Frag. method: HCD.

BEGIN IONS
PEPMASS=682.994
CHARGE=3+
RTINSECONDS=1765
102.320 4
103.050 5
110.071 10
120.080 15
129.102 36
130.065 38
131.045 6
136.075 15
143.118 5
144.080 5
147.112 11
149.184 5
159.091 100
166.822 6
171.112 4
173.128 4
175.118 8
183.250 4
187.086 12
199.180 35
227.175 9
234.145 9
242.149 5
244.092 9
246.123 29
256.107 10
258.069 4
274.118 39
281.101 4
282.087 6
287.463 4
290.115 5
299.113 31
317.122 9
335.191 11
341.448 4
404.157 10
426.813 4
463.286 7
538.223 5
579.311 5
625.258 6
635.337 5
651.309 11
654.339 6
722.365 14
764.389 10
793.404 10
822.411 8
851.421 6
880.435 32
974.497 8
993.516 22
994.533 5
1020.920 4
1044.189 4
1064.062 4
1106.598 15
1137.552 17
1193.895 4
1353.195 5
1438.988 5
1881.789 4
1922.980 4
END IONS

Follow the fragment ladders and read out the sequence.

Precursor: m/z 682.994; charge: 3+; neutral mass: 2045.960 Da.

y series (read from the C-terminus; start 19.018, water plus a proton):
y1 147.112: +128.094 = K
y2 234.145: +87.033 = S
y3 335.191: +101.046 = T
y4 463.286: +128.095 = K
y6 635.337: +172.051 = a gap that could be D + G
y7 722.365: +87.028 = S
y8 793.404: +71.039 = A
y9 880.435: +87.031 = S
y10 993.516: +113.081 = L/I
y11 1106.598: +113.082 = L/I
From the final y ion to the whole peptide (MH+): 940.37 = an unassigned stretch

b-ion ladder, read starting at the N-terminus, from a single proton (1.007):
b1 131.045: +130.038 = S with the terminal +43.01
b2 317.122: +186.077 = W
b3 404.157: +87.035 = S

Given the precursor mass, the b ion at 404.157 and the y ion at 1106.598 break bonds that are 537.22 apart: an unassigned stretch

Combined: [+43.0058]-SWS[537.22]LLSAS[172.051]KTSK. These steps give only the mass of each gap. Leu and Ile weigh the same, so both are written L.

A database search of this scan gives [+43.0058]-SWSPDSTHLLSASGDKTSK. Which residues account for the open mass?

PDSTH accounts for the 537.22 gap (calc. 537.218).
GD accounts for the 172.051 gap (calc. 172.048).
The peptide's calculated mass is 2045.965 Da.

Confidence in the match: very high
Fragment ions:
147.11,y1
234.15,y2
335.19,y3
463.29,y4
635.34,y6
722.37,y7
793.40,y8
880.44,y9
993.52,y10
1106.60,y11
822.41,y16^2
131.05,b1
317.12,b2
404.16,b3
129.10,y1-H2O
299.11,b2-H2O
103.05,a1
199.18,int LL-CO
227.18,int LL
246.12,int WS-CO
256.11,int WS-H2O
274.12,int WS
538.22,int PDSTH
651.31,int PDSTHL
110.07,immonium H
159.09,immonium W